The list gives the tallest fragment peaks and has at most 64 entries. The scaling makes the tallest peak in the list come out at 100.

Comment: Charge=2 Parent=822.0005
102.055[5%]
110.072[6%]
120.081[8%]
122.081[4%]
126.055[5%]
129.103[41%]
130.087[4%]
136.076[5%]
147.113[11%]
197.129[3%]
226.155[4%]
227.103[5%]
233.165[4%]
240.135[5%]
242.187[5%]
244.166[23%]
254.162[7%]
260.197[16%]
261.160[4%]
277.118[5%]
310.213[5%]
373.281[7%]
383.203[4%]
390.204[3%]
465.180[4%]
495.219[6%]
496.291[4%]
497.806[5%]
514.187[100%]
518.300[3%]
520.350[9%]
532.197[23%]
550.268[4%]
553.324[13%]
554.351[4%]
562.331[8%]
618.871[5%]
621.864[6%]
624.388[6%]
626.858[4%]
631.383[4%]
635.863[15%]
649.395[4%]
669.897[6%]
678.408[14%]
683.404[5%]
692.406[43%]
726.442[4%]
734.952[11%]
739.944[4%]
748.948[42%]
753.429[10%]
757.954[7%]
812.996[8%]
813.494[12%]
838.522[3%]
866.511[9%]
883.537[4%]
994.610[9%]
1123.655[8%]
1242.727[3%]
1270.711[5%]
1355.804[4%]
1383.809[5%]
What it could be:
- PREIKEIKEFLLK - 99%
Molecular formula: C77H131N19O20
Intensity explained: 58%
Bonds covered: 11 of 12
From protein: Large ribosomal subunit protein eL38 (LOC103514770, A0A1S3DAN0)
Location: 2-14
Protein's organism: Diaphorina citri
Observed mass: 1641.986 Da
Labelled peaks:
- 692.406: b11²⁺
- 748.948: b12²⁺
- 129.103: y1-H2O
- 260.197: y2
- 635.863: b10²⁺
- 553.324: b9-H2O²⁺
- 813.494: p-NH3²⁺
- 147.113: y1
- 753.429: b6
- 520.350: y4
- 866.511: b7
- 994.610: b8
- 562.331: b9²⁺
- 1123.655: b9
- 120.081: immonium F
- 812.996: p-H2O²⁺
- 373.281: y3
- 254.162: b2
- 624.388: b5
- 683.404: b11-H2O²⁺
- 102.055: immonium E
- 277.118: internal EF
- 497.806: b8²⁺
- 242.187: y2-H2O
- 1383.809: b11
- 1270.711: b10
- 233.165: internal FL-CO
- 496.291: b4
- 626.858: b10-H2O²⁺
- 261.160: internal FL
- 631.383: y5-H2O
- 739.944: b12-H2O²⁺
- 1355.804: a11
- 130.087: y1-NH3
- 649.395: y5
- 383.203: b3
- 838.522: a7
- 1242.727: a10
- 390.204: internal EFL
- 518.300: internal IKEF

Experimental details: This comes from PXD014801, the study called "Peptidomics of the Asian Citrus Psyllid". Sample from Diaphorina citri. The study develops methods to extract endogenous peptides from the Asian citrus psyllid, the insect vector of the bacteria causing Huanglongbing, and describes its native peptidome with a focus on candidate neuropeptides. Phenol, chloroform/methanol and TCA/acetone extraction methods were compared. Prep note: protease digestion skipped. Instrument for these spectra: Orbitrap Fusion Lumos.